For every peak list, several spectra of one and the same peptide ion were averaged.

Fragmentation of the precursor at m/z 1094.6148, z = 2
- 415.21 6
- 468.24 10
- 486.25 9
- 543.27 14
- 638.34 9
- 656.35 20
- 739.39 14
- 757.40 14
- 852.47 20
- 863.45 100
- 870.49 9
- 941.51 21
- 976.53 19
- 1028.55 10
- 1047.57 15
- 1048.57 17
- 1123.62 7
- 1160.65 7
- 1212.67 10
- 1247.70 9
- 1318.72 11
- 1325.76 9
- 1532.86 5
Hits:
1. SDLVAGLTIASLAIPQGISYAK: 0.99
PTMs: none
Chemical formula: C99H166N24O31
Order not shown by the fragments: S1-V4, P15-Q16, G17-I18, S19-K22
Fragment annotation: 415.21 b4; 468.24 y4; 486.25 b5; 543.27 b6; 638.34 y6; 656.35 b7; 739.39 b8-H2O; 757.40 b8; 852.47 b9-H2O; 863.45 y8; 870.49 b9; 941.51 b10; 976.53 y9; 1028.55 b11; 1047.57 y10; 1048.57 y10 13C; 1123.62 b12-H2O; 1160.65 y11; 1212.67 b13; 1247.70 y12; 1318.72 y13; 1325.76 b14; 1532.86 y15

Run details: Organism(s): Zea mays. Note that fragmentation was by CID.